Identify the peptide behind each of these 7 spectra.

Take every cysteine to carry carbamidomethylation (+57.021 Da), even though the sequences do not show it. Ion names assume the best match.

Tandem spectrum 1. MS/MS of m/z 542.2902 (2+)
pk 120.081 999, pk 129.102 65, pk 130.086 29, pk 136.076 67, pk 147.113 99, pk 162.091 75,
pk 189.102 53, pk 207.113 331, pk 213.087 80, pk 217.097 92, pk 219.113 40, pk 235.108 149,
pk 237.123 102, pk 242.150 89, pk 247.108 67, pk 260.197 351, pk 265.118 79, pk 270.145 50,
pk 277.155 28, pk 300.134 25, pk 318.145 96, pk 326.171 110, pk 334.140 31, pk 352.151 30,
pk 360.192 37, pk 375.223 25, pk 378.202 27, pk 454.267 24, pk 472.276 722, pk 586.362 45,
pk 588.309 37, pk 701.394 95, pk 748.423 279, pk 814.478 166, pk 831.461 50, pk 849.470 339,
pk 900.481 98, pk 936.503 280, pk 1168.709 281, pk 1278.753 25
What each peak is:
120.081: imm(F)
472.276: y4
260.197: y2
849.470: y7
207.113: a2
936.503: y8
748.423: y6
235.108: b2
326.171: int LPD
237.123: int TY-CO
147.113: y1
318.145: b3-H2O
217.097: b2-H2O
213.087: int PD
265.118: int TY
136.076: imm(Y)
247.108: int TY-H2O
129.102: y1-H2O
831.461: y7-H2O
360.192: int TYL-H2O
334.140: int STY-H2O
352.151: int STY
130.086: y1-NH3
277.155: int YL
378.202: int TYL
375.223: y3
454.267: y4-H2O
Sequence: FSTYLPDIK (near certain)
Modified residues: none | Precursor mass error: +1.0 ppm | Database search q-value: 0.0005 | Precursor neutral mass: 1082.566 Da | Order not shown by the fragments: Y4-L5

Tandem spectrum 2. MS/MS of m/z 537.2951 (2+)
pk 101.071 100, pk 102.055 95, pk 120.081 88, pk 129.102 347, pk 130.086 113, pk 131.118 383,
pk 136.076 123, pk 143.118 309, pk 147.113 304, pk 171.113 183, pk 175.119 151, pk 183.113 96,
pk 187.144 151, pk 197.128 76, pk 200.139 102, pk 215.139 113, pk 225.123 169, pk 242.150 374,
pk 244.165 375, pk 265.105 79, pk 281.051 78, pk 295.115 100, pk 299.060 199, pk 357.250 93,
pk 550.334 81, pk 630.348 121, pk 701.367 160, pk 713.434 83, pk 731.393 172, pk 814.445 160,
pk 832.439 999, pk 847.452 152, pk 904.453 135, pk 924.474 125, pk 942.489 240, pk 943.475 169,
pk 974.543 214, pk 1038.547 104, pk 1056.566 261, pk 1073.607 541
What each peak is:
832.439: y8
244.165: y2
242.150: b2
129.102: y1-H2O
147.113: y1
942.489: y9-H2O
731.393: y7
943.475: y9-NH3
225.123: b2-NH3
630.348: y6
130.086: y1-NH3
101.071: imm(Q)
357.250: y3
Sequence: LQTTSADLPK (near certain)
Modified residues: none | Precursor mass error: -0.7 ppm | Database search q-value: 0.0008 | Precursor neutral mass: 1072.576 Da | Order not shown by the fragments: L1-Q2, S5-D7

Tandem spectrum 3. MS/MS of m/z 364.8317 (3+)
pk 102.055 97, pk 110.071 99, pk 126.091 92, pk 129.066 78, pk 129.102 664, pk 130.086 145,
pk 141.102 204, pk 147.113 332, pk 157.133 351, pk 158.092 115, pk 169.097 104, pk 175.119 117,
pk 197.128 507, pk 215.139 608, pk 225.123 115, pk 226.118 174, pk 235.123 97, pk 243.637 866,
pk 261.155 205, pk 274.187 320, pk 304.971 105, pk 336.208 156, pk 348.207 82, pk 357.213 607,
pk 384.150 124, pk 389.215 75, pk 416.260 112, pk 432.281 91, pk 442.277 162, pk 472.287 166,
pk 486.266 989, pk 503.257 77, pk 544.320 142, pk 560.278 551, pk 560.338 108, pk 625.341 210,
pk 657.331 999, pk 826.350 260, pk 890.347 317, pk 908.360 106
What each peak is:
129.102: y1-H2O
157.133: a2
147.113: y1
890.347: y7-H2O
130.086: y1-NH3
908.360: y7
110.071: imm(H)
102.055: imm(E)
Sequence: ALECTHM[+15.9949]SK (very likely)
Modified residues: oxidation on M7 | Precursor mass error: -0.6 ppm | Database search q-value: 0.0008 | Precursor neutral mass: 1091.473 Da | Order not shown by the fragments: A1-L2, E3-S8

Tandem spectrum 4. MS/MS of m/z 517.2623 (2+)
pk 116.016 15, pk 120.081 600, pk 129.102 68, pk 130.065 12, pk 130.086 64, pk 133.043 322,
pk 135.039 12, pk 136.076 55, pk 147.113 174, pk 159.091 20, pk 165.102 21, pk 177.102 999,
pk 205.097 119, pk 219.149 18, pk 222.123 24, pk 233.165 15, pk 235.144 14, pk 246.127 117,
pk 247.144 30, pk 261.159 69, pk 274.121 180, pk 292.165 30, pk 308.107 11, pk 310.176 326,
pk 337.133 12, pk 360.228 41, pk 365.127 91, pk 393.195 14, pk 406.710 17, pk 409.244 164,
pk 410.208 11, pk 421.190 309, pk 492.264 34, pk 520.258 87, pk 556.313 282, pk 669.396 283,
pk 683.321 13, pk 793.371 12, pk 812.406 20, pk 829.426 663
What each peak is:
177.102: a2
829.426: y6
120.081: imm(F)
310.176: y2
133.043: imm(C(cam))
421.190: int FCL
669.396: y5
556.313: y4
274.121: int CL
147.113: y1
409.244: y3
205.097: b2
246.127: int CL-CO
365.127: b3
520.258: int CLFV
261.159: int LF
129.102: y1-H2O
130.086: y1-NH3
136.076: imm(Y)
360.228: int LFV
247.144: int FV
292.165: y2-H2O
812.406: y6-NH3
219.149: int FV-CO
233.165: int LF-CO
337.133: a3
308.107: int FC
410.208: int FVY
Sequence: GFCLFVYK (near certain)
Modified residues: only the fixed ones | Precursor mass error: -0.2 ppm | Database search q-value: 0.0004 | Precursor neutral mass: 1032.510 Da | Order not shown by the fragments: G1-F2

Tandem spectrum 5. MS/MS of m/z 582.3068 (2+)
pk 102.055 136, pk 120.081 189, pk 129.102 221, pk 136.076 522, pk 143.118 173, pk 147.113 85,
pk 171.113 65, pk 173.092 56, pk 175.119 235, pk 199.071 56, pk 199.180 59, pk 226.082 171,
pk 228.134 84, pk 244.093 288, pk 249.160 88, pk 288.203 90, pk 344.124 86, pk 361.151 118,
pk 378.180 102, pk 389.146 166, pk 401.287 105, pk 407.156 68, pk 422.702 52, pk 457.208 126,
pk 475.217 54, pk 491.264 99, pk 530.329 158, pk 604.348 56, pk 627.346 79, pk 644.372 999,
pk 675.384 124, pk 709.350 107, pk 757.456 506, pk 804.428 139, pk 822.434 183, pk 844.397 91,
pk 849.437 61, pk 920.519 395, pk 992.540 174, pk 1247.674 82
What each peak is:
644.372: y5
136.076: imm(Y)
757.456: y6
920.519: y7
244.093: b2
175.119: y1
226.082: b2-H2O
389.146: b3-H2O
530.329: y4
102.055: a1
401.287: y3
288.203: y2
228.134: int IN
627.346: y5-NH3
407.156: b3
Sequence: ENYINELIR (near certain)
Modified residues: none | Precursor mass error: +0.7 ppm | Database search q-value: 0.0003 | Precursor neutral mass: 1162.599 Da | Order not shown by the fragments: E1-N2

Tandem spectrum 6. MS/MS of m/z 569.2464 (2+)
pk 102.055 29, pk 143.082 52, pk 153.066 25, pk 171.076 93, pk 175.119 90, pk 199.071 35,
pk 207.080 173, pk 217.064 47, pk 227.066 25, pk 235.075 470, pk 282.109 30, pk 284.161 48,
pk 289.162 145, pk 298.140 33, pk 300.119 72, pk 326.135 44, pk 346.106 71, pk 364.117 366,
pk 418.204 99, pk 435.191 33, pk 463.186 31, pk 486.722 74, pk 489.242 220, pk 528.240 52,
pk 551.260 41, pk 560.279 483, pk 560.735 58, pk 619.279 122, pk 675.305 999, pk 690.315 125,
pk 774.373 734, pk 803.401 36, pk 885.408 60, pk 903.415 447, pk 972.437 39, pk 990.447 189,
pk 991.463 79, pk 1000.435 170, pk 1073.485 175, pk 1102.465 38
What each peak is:
675.305: y6
774.373: y7
560.279: y5
235.075: b2
903.415: y8
364.117: b3
489.242: y4
990.447: y9
207.080: a2
289.162: y2
418.204: y3
171.076: b2-CH4SO
175.119: y1
486.722: y9-H2O++
300.119: b3-CH4SO
346.106: b3-H2O
885.408: y8-H2O
560.735: p-NH3++
143.082: int AA
217.064: b2-H2O
972.437: y9-H2O
435.191: a4
463.186: b4
102.055: imm(E)
Sequence: M[+15.9949]SEVDAAENR (near certain)
Modified residues: oxidation on M1 | Precursor mass error: +1.3 ppm | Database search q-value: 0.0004 | Precursor neutral mass: 1136.478 Da | Order not shown by the fragments: none

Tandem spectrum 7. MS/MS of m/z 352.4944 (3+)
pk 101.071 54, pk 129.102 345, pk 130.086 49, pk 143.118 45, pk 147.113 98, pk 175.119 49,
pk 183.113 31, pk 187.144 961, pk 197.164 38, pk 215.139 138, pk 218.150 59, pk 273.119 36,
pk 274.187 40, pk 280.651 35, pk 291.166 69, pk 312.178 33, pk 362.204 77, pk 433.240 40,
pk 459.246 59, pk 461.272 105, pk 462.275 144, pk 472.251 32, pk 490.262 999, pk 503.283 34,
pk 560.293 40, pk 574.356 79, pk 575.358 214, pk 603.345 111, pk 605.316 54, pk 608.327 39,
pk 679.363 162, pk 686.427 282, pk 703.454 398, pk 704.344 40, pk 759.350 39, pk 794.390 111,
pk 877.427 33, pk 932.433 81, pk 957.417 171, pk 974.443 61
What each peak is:
679.363: y5
794.390: y6
175.119: y1
608.327: y4
877.427: y7-CH4SO
Sequence: NM[+15.9949]DAYNRR (very likely)
Modified residues: oxidation on M2 | Precursor mass error: -0.1 ppm | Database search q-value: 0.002 | Precursor neutral mass: 1054.461 Da | Order not shown by the fragments: N1-M2, Y5-R7

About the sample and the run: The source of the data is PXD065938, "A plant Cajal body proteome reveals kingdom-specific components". Sample from Nicotiana benthamiana. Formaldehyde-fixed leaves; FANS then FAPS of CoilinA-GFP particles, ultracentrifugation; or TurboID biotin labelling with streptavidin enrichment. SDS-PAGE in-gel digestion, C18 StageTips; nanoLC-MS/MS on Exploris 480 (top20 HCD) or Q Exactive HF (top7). Proteins were digested with trypsin. Fragment m/z values are singly charged equivalents where a charge could be assigned, and as recorded otherwise.